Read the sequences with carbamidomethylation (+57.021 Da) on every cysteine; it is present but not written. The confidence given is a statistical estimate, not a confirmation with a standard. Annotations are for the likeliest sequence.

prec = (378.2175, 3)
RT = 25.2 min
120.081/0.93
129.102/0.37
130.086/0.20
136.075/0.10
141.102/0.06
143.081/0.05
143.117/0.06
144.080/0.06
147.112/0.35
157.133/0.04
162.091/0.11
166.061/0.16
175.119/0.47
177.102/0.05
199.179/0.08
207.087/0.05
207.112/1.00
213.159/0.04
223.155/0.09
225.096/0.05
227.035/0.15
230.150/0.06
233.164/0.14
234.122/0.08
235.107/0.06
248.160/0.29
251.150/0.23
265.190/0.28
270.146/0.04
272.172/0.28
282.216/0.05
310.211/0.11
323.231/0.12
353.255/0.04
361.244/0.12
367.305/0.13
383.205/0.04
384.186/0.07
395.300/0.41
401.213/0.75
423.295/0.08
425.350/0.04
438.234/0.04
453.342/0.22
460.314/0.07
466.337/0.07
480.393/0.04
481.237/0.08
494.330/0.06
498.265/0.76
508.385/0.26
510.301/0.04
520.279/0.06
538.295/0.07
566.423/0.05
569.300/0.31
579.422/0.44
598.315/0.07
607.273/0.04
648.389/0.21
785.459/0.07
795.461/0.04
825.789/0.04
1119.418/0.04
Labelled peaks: imm(F) at 120.081, y1-H2O+ at 129.102, y1-NH3+ at 130.086, y1+ at 147.112, a2+ at 207.112, y2-H2O+ at 230.150, b4-H2O++ at 234.122, b2+ at 235.107, y2+ at 248.160, y3+ at 361.244, y4+ at 460.314, y6+ at 648.389, y7+ at 785.459
Peptide matches:
  SFIHSTVLTK: 0.99
Modified residues: none
Matched intensity: 35%
Protein: Paternally-expressed gene 3 protein (PEG3, Q9GZU2)
Taxon: Homo sapiens
Precursor neutral mass: 1131.631 Da
Residues whose order the peaks leave open: S1-F2, S5-T6

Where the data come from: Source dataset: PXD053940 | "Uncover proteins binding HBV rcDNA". The origin of the sample is Homo sapiens. Host proteins taking part in repair of hepatitis B virus relaxed circular DNA into cccDNA were sought with an in vitro repair system. Streptavidin beads carrying biotinylated HBV rcDNA, or beads without rcDNA as control, were incubated with HepG2-NTCP-K7 cell extract, and the bound proteins were identified by mass spectrometry. Sample conditions: strain: HepG2-NTCP-K7; material: cell extract; time: 5 min; extract: streptavidin bead pull-down, urea elution. The sample was digested using trypsin. Fragmentation by HCD; spectra measured on Orbitrap Exploris 480.